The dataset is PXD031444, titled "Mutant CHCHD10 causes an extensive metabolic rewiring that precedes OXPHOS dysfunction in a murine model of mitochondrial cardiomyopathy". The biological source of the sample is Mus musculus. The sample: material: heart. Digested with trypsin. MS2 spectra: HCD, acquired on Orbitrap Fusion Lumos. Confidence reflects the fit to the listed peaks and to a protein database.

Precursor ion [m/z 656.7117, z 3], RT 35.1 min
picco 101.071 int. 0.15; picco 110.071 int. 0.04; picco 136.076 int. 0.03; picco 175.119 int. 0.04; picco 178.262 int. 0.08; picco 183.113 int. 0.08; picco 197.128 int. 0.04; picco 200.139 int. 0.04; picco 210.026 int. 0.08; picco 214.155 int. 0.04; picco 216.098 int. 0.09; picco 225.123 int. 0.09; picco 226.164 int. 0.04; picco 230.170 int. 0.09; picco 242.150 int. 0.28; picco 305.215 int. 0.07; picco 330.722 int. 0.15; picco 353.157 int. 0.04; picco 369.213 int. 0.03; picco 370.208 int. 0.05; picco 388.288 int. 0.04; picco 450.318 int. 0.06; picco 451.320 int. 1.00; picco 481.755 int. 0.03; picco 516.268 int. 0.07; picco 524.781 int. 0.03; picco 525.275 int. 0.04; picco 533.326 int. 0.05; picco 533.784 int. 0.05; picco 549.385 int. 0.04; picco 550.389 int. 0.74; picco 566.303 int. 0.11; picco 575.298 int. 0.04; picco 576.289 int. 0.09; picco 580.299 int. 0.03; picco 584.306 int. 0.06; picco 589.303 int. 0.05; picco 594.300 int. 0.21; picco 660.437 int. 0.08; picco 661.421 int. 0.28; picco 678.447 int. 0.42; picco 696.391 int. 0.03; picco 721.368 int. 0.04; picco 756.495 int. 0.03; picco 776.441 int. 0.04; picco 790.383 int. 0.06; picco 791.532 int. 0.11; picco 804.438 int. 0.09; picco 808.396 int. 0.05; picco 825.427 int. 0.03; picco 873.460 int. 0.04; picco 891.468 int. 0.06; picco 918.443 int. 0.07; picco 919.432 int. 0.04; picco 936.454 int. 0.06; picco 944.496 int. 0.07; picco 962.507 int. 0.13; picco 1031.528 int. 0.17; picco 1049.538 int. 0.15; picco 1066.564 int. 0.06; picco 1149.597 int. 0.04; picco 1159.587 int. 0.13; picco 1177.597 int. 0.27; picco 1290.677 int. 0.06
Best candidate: LQQSHPLSASQIQVK[+304.2071] - confident
PTMs: a TMTpro tag on K15
Monoisotopic mass: 1967.1125 Da
Mass error: +0.4 ppm
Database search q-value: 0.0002
Taxon: Mus musculus
Observed mass: 1967.113 Da
Residues whose order the peaks leave open: L1-Q2, S4-H5, P6-L7
Peaks accounted for:
imm. Q	101.071
imm. H	110.071
a2	214.155
int(QS)	216.098
b2-NH3	225.123
y1++	226.164
b2	242.150
intact tag	305.215
int(QSH)	353.157
int(PLSA)	369.213
b3	370.208
y1	451.320
b9++	481.755
b10-H2O++	516.268
b10++	525.275
y2	550.389
a5	566.303
b5-H2O	576.289
b11-H2O++	580.299
int(PLSASQ)	584.306
b11++	589.303
b5	594.300
y3-H2O	660.437
y3-NH3	661.421
y3	678.447
a7	776.441
y4	791.532
b7	804.438
b8-H2O	873.460
b8	891.468
b9-H2O	944.496
b9	962.507
b10-H2O	1031.528
b10	1049.538
a11	1149.597
b11-H2O	1159.587
b11	1177.597
b12	1290.677